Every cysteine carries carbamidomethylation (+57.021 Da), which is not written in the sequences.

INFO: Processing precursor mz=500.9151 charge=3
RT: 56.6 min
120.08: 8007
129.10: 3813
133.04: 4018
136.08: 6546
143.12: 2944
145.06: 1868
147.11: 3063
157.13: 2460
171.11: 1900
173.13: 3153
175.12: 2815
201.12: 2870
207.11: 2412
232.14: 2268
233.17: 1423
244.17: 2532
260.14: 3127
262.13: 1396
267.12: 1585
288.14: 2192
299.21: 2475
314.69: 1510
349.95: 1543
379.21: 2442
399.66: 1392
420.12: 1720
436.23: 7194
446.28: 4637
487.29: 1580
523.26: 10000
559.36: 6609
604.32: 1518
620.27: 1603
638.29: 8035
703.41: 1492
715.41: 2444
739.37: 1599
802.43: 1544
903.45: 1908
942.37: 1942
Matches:
* KAVFISGCDSGFGR: very strong
Modified residues: only the fixed ones
Calculated monoisotopic mass: 1499.7191 Da
Mass error: +2.9 ppm
Bonds covered: 10 of 13
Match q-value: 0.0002
Observed mass: 1499.723 Da
Stretches of unproven order: K1-V3, S6-G7
Peak labels: 120.08 is imm F; 133.04 is imm C(cam); 143.12 is internal AV-CO; 145.06 is internal SG; 171.11 is internal AV; 173.13 is internal IS-CO; 175.12 is y1; 201.12 is internal IS; 232.14 is y2; 262.13 is y5++; 299.21 is b3; 314.69 is b6-H2O++; 379.21 is y3; 399.66 is y7++; 420.12 is internal SGCD; 436.23 is y4; 446.28 is b4; 523.26 is y5; 559.36 is b5; 620.27 is y6-H2O; 638.29 is y6; 703.41 is b7; 942.37 is y9

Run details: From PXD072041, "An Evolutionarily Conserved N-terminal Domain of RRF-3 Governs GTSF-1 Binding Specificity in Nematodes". Species in the dataset: Caenorhabditis briggsae and Pristionchus pacificus. Recorded for this sample: material: whole animals (gravid adults); genotype: wild type; treatment: IgG control (rabbit IgG); time: adult; extract: immunoprecipitation. The peptides result from digestion with trypsin. Data were collected with HCD fragmentation on Q Exactive Plus.